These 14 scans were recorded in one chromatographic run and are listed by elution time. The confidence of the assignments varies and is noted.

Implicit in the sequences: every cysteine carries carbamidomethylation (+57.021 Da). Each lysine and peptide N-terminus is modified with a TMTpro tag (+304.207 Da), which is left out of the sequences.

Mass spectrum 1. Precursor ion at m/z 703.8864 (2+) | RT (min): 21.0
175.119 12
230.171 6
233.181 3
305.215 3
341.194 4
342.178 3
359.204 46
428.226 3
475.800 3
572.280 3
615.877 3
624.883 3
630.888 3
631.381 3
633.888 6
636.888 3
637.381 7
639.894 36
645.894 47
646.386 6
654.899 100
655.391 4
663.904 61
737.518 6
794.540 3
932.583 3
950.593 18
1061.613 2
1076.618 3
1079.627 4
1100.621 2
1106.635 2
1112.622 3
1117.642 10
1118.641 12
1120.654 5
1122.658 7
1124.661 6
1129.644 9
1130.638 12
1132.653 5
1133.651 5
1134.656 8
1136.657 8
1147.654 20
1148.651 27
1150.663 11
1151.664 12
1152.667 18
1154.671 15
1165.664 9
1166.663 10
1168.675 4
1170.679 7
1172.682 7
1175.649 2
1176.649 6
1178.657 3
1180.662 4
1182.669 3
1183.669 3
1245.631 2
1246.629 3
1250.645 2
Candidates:
#1 KGSS[+79.9663]PSR 0.98
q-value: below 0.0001
Peak assignments: 175.119 -> y1, 305.215 -> cleaved tag, 341.194 -> y3-18, 342.178 -> y3-17, 359.204 -> y3, 428.226 -> y4-98, 475.800 -> b4-98^2, 572.280 -> y6-98, 654.899 -> parent-98^2, 737.518 -> b1, 794.540 -> b2, 950.593 -> b4-98, 1134.656 -> b6-98

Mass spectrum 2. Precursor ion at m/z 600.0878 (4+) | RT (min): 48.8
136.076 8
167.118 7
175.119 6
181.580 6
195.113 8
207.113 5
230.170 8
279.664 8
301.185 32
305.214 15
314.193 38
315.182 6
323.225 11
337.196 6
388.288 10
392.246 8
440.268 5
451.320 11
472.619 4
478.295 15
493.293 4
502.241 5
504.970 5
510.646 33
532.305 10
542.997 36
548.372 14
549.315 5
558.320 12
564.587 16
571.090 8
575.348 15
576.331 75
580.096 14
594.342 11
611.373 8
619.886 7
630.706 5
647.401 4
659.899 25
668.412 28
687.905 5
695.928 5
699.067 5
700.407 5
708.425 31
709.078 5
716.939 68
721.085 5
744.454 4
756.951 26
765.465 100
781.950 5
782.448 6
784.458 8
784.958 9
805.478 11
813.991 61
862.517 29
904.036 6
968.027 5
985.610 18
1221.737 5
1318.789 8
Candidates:
#1 STT[+79.9663]PPPPPPRPPSRPK 0.98
Peak assignments: 167.118 -> int(PP-28), 195.113 -> int(PP), 305.214 -> cleaved tag, 392.246 -> b1, 451.320 -> y1, 478.295 -> y10^3, 493.293 -> b2, 510.646 -> y11^3, 542.997 -> y12^3, 548.372 -> y2, 575.348 -> y13^3, 576.331 -> b3-98, 611.373 -> y8-17^2, 619.886 -> y8^2, 659.899 -> y9-17^2, 668.412 -> y9^2, 708.425 -> y10-17^2, 716.939 -> y10^2, 756.951 -> y11-17^2, 765.465 -> y11^2, 805.478 -> y12-17^2, 813.991 -> y12^2, 862.517 -> y13^2, 904.036 -> y14-98^2, 985.610 -> y6, 1221.737 -> y8-17, 1318.789 -> y9-17

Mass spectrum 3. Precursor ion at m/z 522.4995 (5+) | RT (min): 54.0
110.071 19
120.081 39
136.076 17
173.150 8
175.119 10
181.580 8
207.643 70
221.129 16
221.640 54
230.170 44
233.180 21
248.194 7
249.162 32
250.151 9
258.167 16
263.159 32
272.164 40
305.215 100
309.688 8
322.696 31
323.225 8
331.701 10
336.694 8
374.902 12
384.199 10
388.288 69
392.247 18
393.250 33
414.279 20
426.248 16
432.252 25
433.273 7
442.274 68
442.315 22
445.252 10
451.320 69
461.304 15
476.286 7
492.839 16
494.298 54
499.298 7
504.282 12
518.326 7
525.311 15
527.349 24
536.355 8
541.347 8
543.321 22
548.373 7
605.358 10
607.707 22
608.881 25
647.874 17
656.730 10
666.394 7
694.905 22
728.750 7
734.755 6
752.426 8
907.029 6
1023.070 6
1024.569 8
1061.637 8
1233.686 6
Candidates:
#1 HTFKGDYS[+79.9663]TKK 0.95
Peak assignments: 110.071 -> imm(H), 120.081 -> imm(F), 136.076 -> imm(Y), 221.640 -> b1^2, 263.159 -> b2-18^2, 272.164 -> b2^2, 305.215 -> cleaved tag, 336.694 -> b3-18^2, 374.902 -> b4^3, 414.279 -> a1, 432.252 -> b6^3, 442.274 -> b1, 442.315 -> y2^2, 451.320 -> y1, 492.839 -> y3^2, 525.311 -> b2-18, 527.349 -> y4-98^2, 543.321 -> b2, 605.358 -> int(KGD), 608.881 -> y5-98^2, 647.874 -> b6^2, 666.394 -> y6-98^2, 694.905 -> y7-98^2, 752.426 -> int(FKGD), 1024.569 -> y9-18^2

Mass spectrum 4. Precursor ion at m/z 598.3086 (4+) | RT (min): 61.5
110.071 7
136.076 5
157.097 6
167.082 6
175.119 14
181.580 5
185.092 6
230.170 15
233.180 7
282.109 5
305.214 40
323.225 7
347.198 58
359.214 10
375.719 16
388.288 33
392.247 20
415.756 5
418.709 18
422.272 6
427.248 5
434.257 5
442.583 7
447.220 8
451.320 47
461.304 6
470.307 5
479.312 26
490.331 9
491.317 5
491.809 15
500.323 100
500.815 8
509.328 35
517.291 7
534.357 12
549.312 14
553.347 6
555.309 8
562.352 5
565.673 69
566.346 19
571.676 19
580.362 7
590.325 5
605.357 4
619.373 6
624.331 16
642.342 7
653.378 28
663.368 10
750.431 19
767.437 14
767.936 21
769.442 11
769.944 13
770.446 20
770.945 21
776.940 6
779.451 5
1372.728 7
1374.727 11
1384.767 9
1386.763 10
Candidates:
#1 SYS[+79.9663]PDGKESPSDK selected as M+1 0.90
Peak assignments: 136.076 -> imm(Y), 305.214 -> cleaved tag, 375.719 -> y4^2, 392.247 -> b1, 451.320 -> y1, 555.309 -> b2, 566.346 -> y2, 605.357 -> int(DGK), 619.373 -> int(GKE), 624.331 -> b3-98, 653.378 -> y3, 663.368 -> b7-98^2, 750.431 -> y4

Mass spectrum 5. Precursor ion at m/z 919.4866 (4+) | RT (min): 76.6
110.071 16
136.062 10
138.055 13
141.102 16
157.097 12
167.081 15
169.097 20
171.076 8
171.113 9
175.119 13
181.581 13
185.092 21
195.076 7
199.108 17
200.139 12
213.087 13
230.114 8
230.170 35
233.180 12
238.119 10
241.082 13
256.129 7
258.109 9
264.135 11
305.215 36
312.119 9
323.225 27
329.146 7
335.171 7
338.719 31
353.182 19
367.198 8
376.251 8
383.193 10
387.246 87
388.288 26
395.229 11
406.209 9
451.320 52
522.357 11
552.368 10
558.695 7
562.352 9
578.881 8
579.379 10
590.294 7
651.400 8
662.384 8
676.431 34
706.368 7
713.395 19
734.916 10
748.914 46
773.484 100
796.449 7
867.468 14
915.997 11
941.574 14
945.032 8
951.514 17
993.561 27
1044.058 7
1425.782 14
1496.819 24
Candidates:
#1 ASNEKESAAPAS[+79.9663]PAPSPAPSPTPAPPQK 0.90
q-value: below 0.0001
Peak assignments: 141.102 -> int(AP-28), 157.097 -> int(PS-28), 167.081 -> int(PS-18), 169.097 -> int(AP), 171.113 -> int(PT-28), 185.092 -> int(PS), 199.108 -> int(PT), 230.114 -> int(SAA), 238.119 -> int(APS-18), 256.129 -> int(APS), 305.215 -> cleaved tag, 338.719 -> y3^2, 353.182 -> int(PAPS), 367.198 -> int(PTPA), 376.251 -> b1, 383.193 -> int(PSPT), 387.246 -> y4^2, 451.320 -> y1, 562.352 -> y2-17, 579.379 -> y2, 662.384 -> y10^2, 676.431 -> y3, 706.368 -> b4, 713.395 -> b8^2, 748.914 -> b9^2, 773.484 -> y4, 867.468 -> b12-98^2, 915.997 -> b13-98^2, 941.574 -> y6, 951.514 -> b14-98^2, 1425.782 -> b8, 1496.819 -> b9

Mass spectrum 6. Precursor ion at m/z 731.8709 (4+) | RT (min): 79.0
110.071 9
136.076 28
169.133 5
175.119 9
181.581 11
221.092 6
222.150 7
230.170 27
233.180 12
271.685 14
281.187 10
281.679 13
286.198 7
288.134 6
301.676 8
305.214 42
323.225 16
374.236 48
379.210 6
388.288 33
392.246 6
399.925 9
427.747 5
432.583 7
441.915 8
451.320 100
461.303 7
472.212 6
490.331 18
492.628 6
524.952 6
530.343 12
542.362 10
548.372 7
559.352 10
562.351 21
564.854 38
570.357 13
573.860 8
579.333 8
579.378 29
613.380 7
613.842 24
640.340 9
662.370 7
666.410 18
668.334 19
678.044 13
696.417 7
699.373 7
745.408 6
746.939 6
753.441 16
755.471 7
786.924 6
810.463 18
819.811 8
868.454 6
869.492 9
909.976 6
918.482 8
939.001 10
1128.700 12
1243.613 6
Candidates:
#1 S[+79.9663]PVGKS[+79.9663]PPSTGSTYGSSQK 0.95
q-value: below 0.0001
Peak assignments: 136.076 -> imm(Y), 281.679 -> y2-17^2, 305.214 -> cleaved tag, 451.320 -> y1, 472.212 -> b1, 530.343 -> b5-98^2, 562.351 -> y2-17, 570.357 -> b3-98, 579.333 -> b5^2, 579.378 -> y2, 613.842 -> b6-98^2, 640.340 -> a3, 662.370 -> b7-98^2, 666.410 -> y3, 668.334 -> b3, 753.441 -> y4, 810.463 -> y5

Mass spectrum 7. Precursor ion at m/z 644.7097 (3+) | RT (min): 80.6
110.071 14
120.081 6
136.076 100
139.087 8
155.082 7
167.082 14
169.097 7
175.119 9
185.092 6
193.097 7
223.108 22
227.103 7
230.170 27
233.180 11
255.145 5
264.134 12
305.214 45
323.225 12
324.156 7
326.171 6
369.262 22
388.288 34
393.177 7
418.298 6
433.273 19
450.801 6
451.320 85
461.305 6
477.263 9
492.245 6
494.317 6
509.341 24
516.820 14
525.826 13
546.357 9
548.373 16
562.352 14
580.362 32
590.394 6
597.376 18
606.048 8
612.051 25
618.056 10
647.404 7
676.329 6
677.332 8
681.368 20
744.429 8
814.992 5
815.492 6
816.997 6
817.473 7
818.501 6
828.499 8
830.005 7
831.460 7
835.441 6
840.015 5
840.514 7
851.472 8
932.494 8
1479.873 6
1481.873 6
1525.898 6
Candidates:
#1 QITTS[+79.9663]PITVRK 0.75
#2 QITT[+79.9663]SPITVRK 0.20
The fragments leave the site open.
Peak assignments (top candidate): 305.214 -> cleaved tag, 433.273 -> b1, 451.320 -> y1, 509.341 -> y6^2, 546.357 -> b2, 590.394 -> y2-17, 612.051 -> parent-98^3, 647.404 -> b3, 817.473 -> b5-98

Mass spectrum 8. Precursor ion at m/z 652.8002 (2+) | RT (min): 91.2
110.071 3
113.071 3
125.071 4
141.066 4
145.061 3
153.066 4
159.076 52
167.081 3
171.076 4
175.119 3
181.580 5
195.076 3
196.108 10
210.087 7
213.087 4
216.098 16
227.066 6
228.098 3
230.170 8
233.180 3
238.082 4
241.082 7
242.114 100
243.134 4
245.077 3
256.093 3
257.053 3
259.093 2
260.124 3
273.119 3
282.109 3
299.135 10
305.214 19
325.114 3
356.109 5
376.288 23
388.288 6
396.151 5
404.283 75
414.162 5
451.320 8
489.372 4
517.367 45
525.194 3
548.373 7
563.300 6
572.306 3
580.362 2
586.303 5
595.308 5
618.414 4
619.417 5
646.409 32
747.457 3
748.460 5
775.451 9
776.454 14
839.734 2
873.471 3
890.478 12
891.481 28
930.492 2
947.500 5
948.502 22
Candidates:
#1 VIEEDGTS[+79.9663]A 0.98
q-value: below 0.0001
Peak assignments: 159.076 -> y2-98, 257.053 -> y2, 260.124 -> y3-98, 305.214 -> cleaved tag, 376.288 -> a1, 404.283 -> b1, 489.372 -> a2, 517.367 -> b2, 618.414 -> a3, 646.409 -> b3, 747.457 -> a4, 775.451 -> b4, 890.478 -> b5, 947.500 -> b6

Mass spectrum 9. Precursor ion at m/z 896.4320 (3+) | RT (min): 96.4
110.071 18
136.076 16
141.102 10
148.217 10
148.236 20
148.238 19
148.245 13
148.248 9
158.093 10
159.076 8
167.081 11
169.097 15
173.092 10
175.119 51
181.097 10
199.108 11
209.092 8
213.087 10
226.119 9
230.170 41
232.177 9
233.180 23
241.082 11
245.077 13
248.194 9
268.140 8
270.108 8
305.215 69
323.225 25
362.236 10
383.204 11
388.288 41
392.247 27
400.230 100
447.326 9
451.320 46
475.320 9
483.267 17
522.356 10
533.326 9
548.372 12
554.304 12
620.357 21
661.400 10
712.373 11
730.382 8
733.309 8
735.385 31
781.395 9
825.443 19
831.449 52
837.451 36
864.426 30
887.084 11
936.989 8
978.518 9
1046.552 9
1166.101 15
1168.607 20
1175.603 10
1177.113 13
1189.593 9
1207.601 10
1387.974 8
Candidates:
#1 SIDDEITEAKS[+79.9663]GTAT[+79.9663]PQR 0.80
#2 SIDDEIT[+79.9663]EAKSGTAT[+79.9663]PQR 0.10
The fragments leave the site open.
Peak assignments (top candidate): 158.093 -> y1-17, 175.119 -> y1, 305.215 -> cleaved tag, 383.204 -> y3-17, 392.247 -> b1, 400.230 -> y3, 483.267 -> y4-98, 554.304 -> y5-98, 620.357 -> b3, 712.373 -> y7-98, 735.385 -> b4, 864.426 -> b5, 1189.593 -> b8-18, 1207.601 -> b8

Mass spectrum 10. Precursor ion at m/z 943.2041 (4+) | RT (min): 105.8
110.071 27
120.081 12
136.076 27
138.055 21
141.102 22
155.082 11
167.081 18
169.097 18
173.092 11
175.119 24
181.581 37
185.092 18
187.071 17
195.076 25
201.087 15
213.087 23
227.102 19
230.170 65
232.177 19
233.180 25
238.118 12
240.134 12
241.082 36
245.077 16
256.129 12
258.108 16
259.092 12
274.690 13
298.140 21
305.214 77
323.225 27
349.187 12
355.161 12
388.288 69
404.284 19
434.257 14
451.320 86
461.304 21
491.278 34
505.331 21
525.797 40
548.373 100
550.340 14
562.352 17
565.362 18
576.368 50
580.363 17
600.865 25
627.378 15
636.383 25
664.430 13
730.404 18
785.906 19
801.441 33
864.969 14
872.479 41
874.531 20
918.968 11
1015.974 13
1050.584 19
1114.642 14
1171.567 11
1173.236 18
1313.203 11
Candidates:
#1 KNTFTAWS[+79.9663]DEESDYEIDDRDVNK 0.70
#2 KNTFTAWSDEES[+79.9663]DYEIDDRDVNK 0.10
#3 KNTFT[+79.9663]AWSDEESDYEIDDRDVNK 0.05
#4 anything else 0.15
The fragments leave the site open.
Peak assignments (top candidate): 120.081 -> imm(F), 136.076 -> imm(Y), 305.214 -> cleaved tag, 451.320 -> y1, 525.797 -> y6^2, 550.340 -> b4^2, 565.362 -> y2, 600.865 -> b5^2, 627.378 -> b6-18^2, 636.383 -> b6^2, 664.430 -> y3, 785.906 -> y10^2, 1015.974 -> y14^2, 1050.584 -> y6

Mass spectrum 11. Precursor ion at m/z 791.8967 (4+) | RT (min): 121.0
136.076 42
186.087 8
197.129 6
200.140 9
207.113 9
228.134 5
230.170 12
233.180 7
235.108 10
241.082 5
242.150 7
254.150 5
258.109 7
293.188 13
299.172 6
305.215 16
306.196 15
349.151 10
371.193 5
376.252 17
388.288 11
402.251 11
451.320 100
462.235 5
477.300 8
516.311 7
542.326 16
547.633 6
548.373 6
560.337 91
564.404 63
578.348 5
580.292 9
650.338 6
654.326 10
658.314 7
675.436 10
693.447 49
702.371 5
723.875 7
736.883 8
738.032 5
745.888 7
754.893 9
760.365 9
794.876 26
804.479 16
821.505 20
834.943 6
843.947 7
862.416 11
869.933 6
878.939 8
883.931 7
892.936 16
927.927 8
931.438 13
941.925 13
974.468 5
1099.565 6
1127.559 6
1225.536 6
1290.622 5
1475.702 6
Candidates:
#1 ATT[+79.9663]PPNQGRPDS[+79.9663]PVYANLQELK 0.98
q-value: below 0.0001
Peak assignments: 136.076 -> imm(Y), 186.087 -> int(QG), 197.129 -> int(PV), 200.140 -> int(NL-28), 207.113 -> int(YA-28), 228.134 -> int(NL), 235.108 -> int(YA), 242.150 -> int(LQ), 258.109 -> int(QE), 299.172 -> int(ANL), 305.215 -> cleaved tag, 349.151 -> int(YAN), 371.193 -> int(LQE), 376.252 -> b1, 402.251 -> y4-18^2, 451.320 -> y1, 462.235 -> int(YANL), 477.300 -> b2, 516.311 -> y6-17^2, 560.337 -> y7^2, 564.404 -> y2, 650.338 -> int(PPNQGR), 654.326 -> b9^2, 658.314 -> b3, 675.436 -> y3-18, 693.447 -> y3, 760.365 -> b11^2, 794.876 -> b12-98^2, 804.479 -> y4-17, 821.505 -> y4, 892.936 -> b14-98^2, 941.925 -> b14^2, 974.468 -> b15-98^2, 1290.622 -> b9-17

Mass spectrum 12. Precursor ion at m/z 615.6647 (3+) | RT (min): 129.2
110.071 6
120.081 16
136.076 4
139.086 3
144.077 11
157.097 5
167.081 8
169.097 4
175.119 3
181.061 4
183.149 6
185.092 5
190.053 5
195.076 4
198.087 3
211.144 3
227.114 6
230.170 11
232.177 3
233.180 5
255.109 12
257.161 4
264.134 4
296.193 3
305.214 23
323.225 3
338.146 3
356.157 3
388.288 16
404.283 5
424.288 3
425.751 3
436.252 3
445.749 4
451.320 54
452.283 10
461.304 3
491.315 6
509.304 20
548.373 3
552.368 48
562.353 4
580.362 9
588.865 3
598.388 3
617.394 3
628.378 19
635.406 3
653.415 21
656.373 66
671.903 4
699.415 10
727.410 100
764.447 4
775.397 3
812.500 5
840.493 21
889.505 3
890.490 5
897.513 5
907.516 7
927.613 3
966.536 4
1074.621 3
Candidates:
#1 FGFAIGS[+79.9663]QTTK 0.99
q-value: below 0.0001
Peak assignments: 120.081 -> imm(F), 305.214 -> cleaved tag, 424.288 -> a1, 425.751 -> y5-98^2, 451.320 -> y1, 452.283 -> b1, 509.304 -> b2, 552.368 -> y2, 628.378 -> a3, 635.406 -> y3-18, 653.415 -> y3, 656.373 -> b3, 699.415 -> a4, 727.410 -> b4, 764.447 -> y4-17, 812.500 -> a5, 840.493 -> b5, 897.513 -> b6, 907.516 -> y6-98, 966.536 -> b7-98

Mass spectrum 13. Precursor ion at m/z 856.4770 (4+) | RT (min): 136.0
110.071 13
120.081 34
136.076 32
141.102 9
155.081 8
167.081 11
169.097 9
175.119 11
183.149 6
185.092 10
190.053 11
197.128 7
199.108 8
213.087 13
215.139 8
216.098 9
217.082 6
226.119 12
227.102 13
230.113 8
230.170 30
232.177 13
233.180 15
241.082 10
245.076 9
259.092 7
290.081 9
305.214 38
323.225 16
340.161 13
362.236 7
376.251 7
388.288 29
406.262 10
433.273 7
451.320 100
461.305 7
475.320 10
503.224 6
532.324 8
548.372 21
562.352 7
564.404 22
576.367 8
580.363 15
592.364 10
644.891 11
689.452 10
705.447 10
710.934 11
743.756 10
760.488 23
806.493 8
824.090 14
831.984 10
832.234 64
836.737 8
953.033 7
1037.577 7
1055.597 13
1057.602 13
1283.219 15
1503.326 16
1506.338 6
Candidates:
#1 GLTLAPGLS[+79.9663]PARPLFGSDFEKEK 0.90
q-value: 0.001
Peak assignments: 120.081 -> imm(F), 226.119 -> int(APG), 305.214 -> cleaved tag, 362.236 -> b1, 451.320 -> y1, 475.320 -> b2, 548.372 -> a3, 562.352 -> y2-18, 576.367 -> b3, 580.363 -> y2, 644.891 -> y5^2, 689.452 -> b4, 710.934 -> b12-98^2, 743.756 -> y14^3, 760.488 -> b5, 831.984 -> parent-98^4, 953.033 -> y11^2, 1057.602 -> y13-18^2, 1283.219 -> y18-98^2

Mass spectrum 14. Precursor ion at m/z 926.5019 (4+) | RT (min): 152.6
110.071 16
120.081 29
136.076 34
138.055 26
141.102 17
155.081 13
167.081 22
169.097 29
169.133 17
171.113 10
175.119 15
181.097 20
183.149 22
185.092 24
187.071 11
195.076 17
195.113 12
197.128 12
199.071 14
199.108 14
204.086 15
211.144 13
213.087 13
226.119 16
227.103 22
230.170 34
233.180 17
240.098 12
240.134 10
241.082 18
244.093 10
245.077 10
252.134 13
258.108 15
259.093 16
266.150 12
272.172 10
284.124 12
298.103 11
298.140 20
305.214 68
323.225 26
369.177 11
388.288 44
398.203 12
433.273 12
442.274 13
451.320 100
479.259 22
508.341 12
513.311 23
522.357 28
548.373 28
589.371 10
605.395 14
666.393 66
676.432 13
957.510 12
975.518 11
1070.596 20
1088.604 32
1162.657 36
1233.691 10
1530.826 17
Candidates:
#1 HAPTYTIPLS[+79.9663]PVLSPTLPAEAPTAQVPPSLPR 0.65
#2 HAPTYTIPLSPVLS[+79.9663]PTLPAEAPTAQVPPSLPR 0.20
#3 anything else 0.15
The fragments leave the site open.
Peak assignments (top candidate): 110.071 -> imm(H), 136.076 -> imm(Y), 175.119 -> y1, 272.172 -> y2, 298.140 -> int(PAE), 305.214 -> cleaved tag, 369.177 -> int(PAEA), 398.203 -> int(PTAQ), 442.274 -> b1, 479.259 -> b6-18^2, 513.311 -> b2, 666.393 -> y6, 957.510 -> b6-18, 975.518 -> b6, 1070.596 -> b7-18, 1088.604 -> b7, 1162.657 -> y11, 1233.691 -> y12, 1530.826 -> y15

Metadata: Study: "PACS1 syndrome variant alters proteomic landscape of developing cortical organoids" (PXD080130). The sample was sourced from Homo sapiens. Conditions of this sample: material: cortical organoids. Digestion enzyme: trypsin. Fragmentation: HCD; instrument: Orbitrap Fusion Lumos.